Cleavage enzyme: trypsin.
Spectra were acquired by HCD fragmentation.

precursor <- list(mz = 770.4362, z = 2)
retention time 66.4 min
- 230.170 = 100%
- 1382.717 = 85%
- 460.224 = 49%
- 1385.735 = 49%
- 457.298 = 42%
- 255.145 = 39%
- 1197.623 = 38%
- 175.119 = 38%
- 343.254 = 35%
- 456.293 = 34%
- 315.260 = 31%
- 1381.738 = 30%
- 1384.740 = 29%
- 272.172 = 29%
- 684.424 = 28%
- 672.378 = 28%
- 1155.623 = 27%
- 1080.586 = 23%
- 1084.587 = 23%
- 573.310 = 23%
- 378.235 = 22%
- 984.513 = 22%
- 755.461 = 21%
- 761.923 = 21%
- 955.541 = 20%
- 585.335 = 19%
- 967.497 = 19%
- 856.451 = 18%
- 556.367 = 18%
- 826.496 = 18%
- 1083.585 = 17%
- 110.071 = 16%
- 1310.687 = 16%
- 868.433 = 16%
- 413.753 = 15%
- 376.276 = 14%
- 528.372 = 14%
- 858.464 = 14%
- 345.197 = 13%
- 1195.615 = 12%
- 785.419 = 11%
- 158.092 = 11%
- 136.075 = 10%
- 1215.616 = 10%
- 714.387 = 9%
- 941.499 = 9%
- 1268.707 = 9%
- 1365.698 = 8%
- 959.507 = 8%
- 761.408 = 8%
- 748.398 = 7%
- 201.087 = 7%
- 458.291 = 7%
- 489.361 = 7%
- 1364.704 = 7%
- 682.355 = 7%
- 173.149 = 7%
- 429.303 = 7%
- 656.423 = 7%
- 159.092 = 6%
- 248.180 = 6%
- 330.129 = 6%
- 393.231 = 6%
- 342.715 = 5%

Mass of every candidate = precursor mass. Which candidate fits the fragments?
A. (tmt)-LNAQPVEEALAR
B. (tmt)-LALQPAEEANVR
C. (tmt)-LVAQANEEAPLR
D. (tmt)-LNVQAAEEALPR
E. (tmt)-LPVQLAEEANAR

Select D ((tmt)-LNVQAAEEALPR).

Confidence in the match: 99%
Ion assignments:
  158.092 y1-17
  175.119 y1
  201.087 internal AE
  230.170 tag ion
  255.145 y2-17
  272.172 y2
  315.260 a1
  330.129 internal AEE
  343.254 b1
  429.303 a2
  456.293 y4
  457.298 b2
  528.372 a3
  556.367 b3
  585.335 y5
  684.424 b4
  755.461 b5
  761.923 precursor-17(2+)
  785.419 y7
  826.496 b6
  856.451 y8
  955.541 b7
  984.513 y9
  1083.585 y10
  1084.587 b8
  1155.623 b9
  1197.623 y11
  1268.707 b10